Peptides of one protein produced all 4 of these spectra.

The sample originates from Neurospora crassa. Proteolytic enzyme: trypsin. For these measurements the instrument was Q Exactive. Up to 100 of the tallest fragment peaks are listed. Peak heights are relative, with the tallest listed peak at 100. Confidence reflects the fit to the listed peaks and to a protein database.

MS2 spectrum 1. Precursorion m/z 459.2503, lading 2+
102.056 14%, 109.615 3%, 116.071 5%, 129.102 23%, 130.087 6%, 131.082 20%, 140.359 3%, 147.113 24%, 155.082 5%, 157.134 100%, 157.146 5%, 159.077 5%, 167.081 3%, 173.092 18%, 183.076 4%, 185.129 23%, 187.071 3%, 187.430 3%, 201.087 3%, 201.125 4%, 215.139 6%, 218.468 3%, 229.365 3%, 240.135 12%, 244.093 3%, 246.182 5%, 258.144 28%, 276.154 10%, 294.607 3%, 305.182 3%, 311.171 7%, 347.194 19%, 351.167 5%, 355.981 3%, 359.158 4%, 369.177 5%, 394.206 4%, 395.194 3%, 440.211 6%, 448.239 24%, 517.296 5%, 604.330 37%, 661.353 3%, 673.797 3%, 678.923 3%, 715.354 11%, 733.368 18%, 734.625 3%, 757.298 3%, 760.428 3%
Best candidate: ALEGVTAEK
Match probability: 99%
Identified fragments:
- 102.056: imm. E
- 129.102: y1-H2O
- 130.087: y1-NH3
- 147.113: y1
- 155.082: TA-H2O internal
- 157.134: a2
- 159.077: EG-CO internal
- 173.092: TA internal
- 183.076: AE-H2O internal
- 185.129: b2
- 187.071: EG internal
- 201.087: AE internal
- 201.125: VT internal
- 258.144: y2-H2O
- 276.154: y2
- 347.194: y3
- 448.239: y4
- 604.330: y6
- 715.354: y7-H2O
- 733.368: y7

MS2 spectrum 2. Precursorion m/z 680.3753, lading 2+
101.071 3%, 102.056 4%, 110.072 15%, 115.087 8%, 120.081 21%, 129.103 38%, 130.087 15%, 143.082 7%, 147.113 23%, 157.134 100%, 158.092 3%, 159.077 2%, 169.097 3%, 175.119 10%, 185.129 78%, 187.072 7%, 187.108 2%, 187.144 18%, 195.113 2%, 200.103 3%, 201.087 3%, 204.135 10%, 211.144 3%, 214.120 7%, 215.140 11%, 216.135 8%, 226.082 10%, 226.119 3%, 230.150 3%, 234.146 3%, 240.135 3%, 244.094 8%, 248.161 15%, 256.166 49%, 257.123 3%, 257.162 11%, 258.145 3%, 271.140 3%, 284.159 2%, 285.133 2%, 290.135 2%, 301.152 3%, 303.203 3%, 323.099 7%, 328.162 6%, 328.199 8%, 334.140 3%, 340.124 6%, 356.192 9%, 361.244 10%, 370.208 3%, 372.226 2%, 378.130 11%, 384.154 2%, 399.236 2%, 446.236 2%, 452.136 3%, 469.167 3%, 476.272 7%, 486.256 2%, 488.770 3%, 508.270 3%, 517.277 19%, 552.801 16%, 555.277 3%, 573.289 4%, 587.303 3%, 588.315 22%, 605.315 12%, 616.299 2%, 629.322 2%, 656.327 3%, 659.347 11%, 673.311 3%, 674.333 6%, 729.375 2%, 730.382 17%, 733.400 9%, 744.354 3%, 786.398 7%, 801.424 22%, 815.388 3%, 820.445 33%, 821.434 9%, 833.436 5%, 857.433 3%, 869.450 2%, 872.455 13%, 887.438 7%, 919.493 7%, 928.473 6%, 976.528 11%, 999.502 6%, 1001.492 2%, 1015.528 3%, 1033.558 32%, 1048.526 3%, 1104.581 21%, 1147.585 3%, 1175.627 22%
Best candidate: AIAAGGVSKEDLTK
Match probability: 99%
Identified fragments:
- 102.056: imm. E
- 115.087: AA-CO internal
- 129.103: y1-H2O
- 130.087: y1-NH3
- 143.082: AA internal
- 147.113: y1
- 157.134: a2
- 169.097: VS-H2O internal
- 185.129: b2
- 187.108: VS internal
- 187.144: LT-CO internal
- 200.103: AAG internal
- 214.120: GGV internal
- 215.140: LT internal
- 216.135: SK internal
- 230.150: y2-H2O
- 240.135: KE-H2O internal
- 248.161: y2
- 256.166: b3
- 257.123: AAGG internal
- 258.145: KE internal
- 301.152: GGVS internal
- 361.244: y3
- 372.226: GVSK internal
- 476.272: y4
- 486.256: KEDL internal
- 488.770: y9++
- 508.270: y10-H2O++
- 517.277: y10++
- 552.801: y11++
- 587.303: y5-H2O
- 588.315: y12++
- 605.315: y5
- 733.400: y6
- 820.445: y7
- 919.493: y8
- 976.528: y9
- 999.502: b11
- 1015.528: y10-H2O
- 1033.558: y10
- 1104.581: y11
- 1175.627: y12

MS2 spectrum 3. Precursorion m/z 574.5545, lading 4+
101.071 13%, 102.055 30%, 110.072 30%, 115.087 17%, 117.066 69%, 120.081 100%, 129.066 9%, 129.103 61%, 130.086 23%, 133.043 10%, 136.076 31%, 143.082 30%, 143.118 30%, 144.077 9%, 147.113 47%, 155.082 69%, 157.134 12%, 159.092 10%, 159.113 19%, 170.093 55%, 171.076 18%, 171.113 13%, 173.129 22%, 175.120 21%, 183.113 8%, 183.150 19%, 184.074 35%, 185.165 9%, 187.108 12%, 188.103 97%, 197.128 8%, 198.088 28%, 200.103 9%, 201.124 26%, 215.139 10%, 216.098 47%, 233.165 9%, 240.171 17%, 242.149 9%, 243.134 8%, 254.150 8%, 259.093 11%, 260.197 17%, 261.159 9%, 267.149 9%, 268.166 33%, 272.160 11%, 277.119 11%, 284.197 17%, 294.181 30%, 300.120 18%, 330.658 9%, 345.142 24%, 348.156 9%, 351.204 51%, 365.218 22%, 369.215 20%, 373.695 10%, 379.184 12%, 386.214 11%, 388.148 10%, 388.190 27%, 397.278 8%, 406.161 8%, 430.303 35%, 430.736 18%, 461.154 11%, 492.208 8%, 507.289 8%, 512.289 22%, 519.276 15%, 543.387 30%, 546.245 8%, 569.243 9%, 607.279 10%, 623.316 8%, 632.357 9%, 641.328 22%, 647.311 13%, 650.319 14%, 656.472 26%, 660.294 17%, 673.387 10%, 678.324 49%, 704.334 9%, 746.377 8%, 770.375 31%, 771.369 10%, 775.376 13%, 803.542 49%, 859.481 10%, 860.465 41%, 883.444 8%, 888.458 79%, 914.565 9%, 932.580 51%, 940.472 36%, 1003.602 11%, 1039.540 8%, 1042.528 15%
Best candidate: AGTRYEPLPGLTVGLEEFAFK
Match probability: 99%
Identified fragments:
- 101.071: a2
- 102.055: imm. E
- 120.081: imm. F
- 129.066: b2
- 129.103: y1-H2O
- 130.086: y1-NH3
- 136.076: imm. Y
- 147.113: y1
- 183.113: y3++
- 254.150: GLT-H2O internal
- 268.166: LPG internal
- 272.160: GLT internal
- 294.181: y2
- 330.658: b6-H2O++
- 348.156: EFA internal
- 365.218: y3
- 369.215: PGLT internal
- 379.184: b7-H2O++
- 386.214: b4
- 388.148: EEF-H2O internal
- 388.190: b7++
- 406.161: EEF internal
- 512.289: y4
- 623.316: y5-H2O
- 641.328: y5
- 678.324: b6
- 770.375: y6
- 775.376: b7
- 860.465: a8
- 883.444: y7
- 888.458: b8
- 940.472: y8
- 1039.540: y9
- 1042.528: b10

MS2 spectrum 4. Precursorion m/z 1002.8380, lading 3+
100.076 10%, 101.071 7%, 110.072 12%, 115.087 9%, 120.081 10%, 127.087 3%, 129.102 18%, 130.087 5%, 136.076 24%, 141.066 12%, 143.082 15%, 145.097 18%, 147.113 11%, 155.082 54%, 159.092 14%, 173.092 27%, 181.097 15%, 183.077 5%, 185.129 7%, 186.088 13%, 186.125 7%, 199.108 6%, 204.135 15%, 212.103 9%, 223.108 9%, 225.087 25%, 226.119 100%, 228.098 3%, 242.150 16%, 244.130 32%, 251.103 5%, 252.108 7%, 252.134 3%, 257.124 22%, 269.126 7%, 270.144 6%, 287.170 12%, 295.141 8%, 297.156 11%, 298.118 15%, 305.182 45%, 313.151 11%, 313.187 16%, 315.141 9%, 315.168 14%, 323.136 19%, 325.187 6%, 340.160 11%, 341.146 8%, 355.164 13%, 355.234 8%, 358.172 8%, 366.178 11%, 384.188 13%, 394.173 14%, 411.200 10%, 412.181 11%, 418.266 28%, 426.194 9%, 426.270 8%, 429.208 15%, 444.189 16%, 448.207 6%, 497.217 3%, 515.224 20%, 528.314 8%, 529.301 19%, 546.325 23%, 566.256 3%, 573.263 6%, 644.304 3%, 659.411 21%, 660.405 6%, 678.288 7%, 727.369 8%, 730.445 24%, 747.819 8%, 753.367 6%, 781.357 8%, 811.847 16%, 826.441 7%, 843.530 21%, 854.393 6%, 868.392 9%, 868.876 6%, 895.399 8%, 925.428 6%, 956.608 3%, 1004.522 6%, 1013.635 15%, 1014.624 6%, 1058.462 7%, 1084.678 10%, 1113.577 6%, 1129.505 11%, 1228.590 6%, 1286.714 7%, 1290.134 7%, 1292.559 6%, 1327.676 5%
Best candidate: ATAANPGAEAFAHNYAYSDAGLLAIQITGK
Match probability: 99%
Identified fragments:
- 101.071: imm. Q
- 110.072: imm. H
- 115.087: AA-CO internal
- 120.081: imm. F
- 129.102: y1-H2O
- 130.087: y1-NH3
- 136.076: imm. Y
- 143.082: AA internal
- 145.097: a2
- 147.113: y1
- 155.082: b2-H2O
- 173.092: b2
- 185.129: LA internal
- 186.088: AN internal
- 186.125: y2-H2O
- 204.135: y2
- 212.103: NP internal
- 223.108: YS-CO internal
- 226.119: b3-H2O
- 242.150: IQ internal
- 244.130: b3
- 251.103: YS internal
- 252.108: HN internal
- 257.124: AAN internal
- 269.126: NPG internal
- 287.170: y3-H2O
- 297.156: b4-H2O
- 305.182: y3
- 313.187: AIQ internal
- 315.168: b4
- 340.160: ANPG internal
- 355.164: PGAE internal
- 355.234: IQI internal
- 358.172: TAAN internal
- 411.200: b5-H2O
- 412.181: b5-NH3
- 418.266: y4
- 426.270: LAIQ internal
- 429.208: b5
- 528.314: y5-H2O
- 529.301: y5-NH3
- 546.325: y5
- 566.256: b7-NH3
- 573.263: PGAEAF internal
- 659.411: y6
- 730.445: y7
- 843.530: y8
- 854.393: b10
- 895.399: b18-H2O++
- 956.608: y9
- 1013.635: y10
- 1084.678: y11
- 1286.714: y13

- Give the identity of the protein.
  Cytochrome b-c1 complex subunit 2, mitochondrial (ucr-1, O60044).

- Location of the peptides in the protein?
  AGTRYEPLPGLTVGLEEFAFK (67-87), ATAANPGAEAFAHNYAYSDAGLLAIQITGK (311-340), AIAAGGVSKEDLTK (357-370), ALEGVTAEK (412-420).

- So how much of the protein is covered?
  16% of the protein: 74 of 454 residues.